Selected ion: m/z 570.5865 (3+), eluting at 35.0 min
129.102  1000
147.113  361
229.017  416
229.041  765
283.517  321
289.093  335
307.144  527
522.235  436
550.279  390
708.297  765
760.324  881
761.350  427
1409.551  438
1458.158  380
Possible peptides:
- KC[Carbamidomethyl]LDENLEDASQC[Carbamidomethyl]K, probability 90%
Cleavages seen: 5 of 13
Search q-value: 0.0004
Source protein: Cytochrome c oxidase assembly factor 6 homolog (COA6, Q5JTJ3)
Protein's organism: Homo sapiens
Observed mass: 1708.738 Da
Order not shown by the fragments: K1-N6, L7-E8, D9-A10, S11-Q12
Peak identities:
y1-H2O: 129.10
y1: 147.11
y2: 307.14
y4: 522.24
y6: 708.30
b6: 760.32

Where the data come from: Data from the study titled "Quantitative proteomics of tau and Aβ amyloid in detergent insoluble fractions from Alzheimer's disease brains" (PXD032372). The sample was taken from Homo sapiens. 1% sarkosyl extraction of frontal cortex, 100,000g pellet, trypsin or Lys-N digestion, stable isotope labelled standards, label-free LC-MS/MS on Orbitrap. Recorded for this sample: material: frontal cortex; clinical group: Alzheimer's disease. Protein cleavage by Lys-N. Data were collected with HCD fragmentation on Orbitrap Eclipse.